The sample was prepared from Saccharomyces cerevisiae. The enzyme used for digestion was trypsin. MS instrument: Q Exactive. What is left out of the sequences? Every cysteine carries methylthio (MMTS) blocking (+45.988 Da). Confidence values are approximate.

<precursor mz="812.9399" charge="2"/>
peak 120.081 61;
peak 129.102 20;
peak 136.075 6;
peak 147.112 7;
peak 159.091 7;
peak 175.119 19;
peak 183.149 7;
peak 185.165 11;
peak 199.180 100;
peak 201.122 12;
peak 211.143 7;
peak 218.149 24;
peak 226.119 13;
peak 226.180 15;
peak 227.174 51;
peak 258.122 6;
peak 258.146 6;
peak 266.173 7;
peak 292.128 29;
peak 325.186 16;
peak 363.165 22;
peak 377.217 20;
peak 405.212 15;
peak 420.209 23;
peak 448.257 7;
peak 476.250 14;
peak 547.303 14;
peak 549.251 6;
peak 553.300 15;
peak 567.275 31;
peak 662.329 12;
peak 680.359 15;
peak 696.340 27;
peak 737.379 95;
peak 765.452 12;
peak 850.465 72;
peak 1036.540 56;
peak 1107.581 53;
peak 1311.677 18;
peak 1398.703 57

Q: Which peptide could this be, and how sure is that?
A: {"ILSGFAWLGLFSDAK": "99%"}

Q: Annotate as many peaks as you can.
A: immonium F = 120.081 | y1-H2O = 129.102 | y1 = 147.112 | immonium W = 159.091 | a2 = 199.180 | y2-NH3 = 201.122 | y2 = 218.149 | b2 = 227.174 | internal-AW = 258.122 | internal-LSG = 258.146 | internal-SGF = 292.128 | internal-SGFA = 363.165 | internal-LSGF = 405.212 | y4 = 420.209 | y5 = 567.275 | y6 = 680.359 | y7 = 737.379 | y8 = 850.465 | y9 = 1036.540 | y10 = 1107.581 | y12 = 1311.677 | y13 = 1398.703

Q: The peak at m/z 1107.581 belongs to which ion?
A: m/z 1107.581, ion y10, the last 10 residues (AWLGLFSDAK), charge 1+.